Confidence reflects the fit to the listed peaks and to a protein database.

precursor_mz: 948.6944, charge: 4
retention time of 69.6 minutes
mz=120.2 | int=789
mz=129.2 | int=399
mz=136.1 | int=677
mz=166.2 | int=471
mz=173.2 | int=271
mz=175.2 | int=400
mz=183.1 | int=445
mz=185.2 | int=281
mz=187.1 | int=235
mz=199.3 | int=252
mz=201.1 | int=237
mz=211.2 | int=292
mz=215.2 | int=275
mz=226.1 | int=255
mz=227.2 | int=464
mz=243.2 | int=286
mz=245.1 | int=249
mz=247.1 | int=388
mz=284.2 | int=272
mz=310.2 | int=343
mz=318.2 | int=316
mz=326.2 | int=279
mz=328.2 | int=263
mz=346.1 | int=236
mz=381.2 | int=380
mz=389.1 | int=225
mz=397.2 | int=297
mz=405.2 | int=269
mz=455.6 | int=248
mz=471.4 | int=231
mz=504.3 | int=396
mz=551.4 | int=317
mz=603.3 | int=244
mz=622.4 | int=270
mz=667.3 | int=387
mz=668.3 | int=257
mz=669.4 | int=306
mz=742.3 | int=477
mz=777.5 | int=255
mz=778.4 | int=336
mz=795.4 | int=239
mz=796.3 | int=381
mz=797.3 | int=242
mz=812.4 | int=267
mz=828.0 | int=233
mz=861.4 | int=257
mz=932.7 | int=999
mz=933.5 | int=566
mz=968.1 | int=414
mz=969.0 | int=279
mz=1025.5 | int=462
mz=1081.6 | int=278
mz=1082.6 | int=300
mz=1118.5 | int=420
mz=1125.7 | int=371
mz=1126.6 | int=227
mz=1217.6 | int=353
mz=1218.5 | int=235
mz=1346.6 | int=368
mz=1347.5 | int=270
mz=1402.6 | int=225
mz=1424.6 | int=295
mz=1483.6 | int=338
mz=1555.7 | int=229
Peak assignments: y1 +R at 175.2, y4 +NYV at 551.4, y5 +A at 622.4, y6 +W[+3.9949] at 812.4, y9 +NYQ at 1217.6, y10 +E at 1346.6, y11 +H at 1483.6, y11^2+ at 742.3, y15^2+ at 932.7, y16^2+ +A at 968.1, y17^2+ +D at 1025.5, y19^2+ +SL at 1125.7, b2 +VM[+15.9949] at 247.1, b3 +A at 318.2, b4 +A at 389.1, b5 +D at 504.3, b6 +Y at 667.3, b7 +E at 796.3, y6-NH3 at 795.4, immonium F at 120.2, immonium Y at 136.1, b7 isotope at 797.3, y9 isotope at 1218.5, y10 isotope at 1347.5
Peptide: VM[+15.9949]AADYENQLDEFSLDAPIVAHENYQW[+3.9949]ANYVR
Confidence in the match: strong
Modifications: oxidation on M2 and oxidation to kynurenine on W27; Theoretical neutral mass: 3790.7210 Da; Share of listed intensity explained: 45%; Source protein: Galactokinase (galK, P0A6T4); Residues: 66-97

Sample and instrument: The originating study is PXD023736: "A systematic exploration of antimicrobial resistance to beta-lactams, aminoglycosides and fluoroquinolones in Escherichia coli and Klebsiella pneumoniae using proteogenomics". This one is from Escherichia coli. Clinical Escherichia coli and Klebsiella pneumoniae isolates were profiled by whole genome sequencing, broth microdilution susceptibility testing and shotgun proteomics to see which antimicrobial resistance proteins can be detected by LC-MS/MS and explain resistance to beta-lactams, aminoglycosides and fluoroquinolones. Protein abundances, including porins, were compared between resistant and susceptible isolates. Conditions of this sample: material: cell pellet; medium: Mueller-Hinton II broth; time: overnight culture. Digestion was done with trypsin. Peptides were fragmented with HCD and the spectra were recorded on Orbitrap Fusion Lumos. Fragment m/z values are accurate only to about 0.5.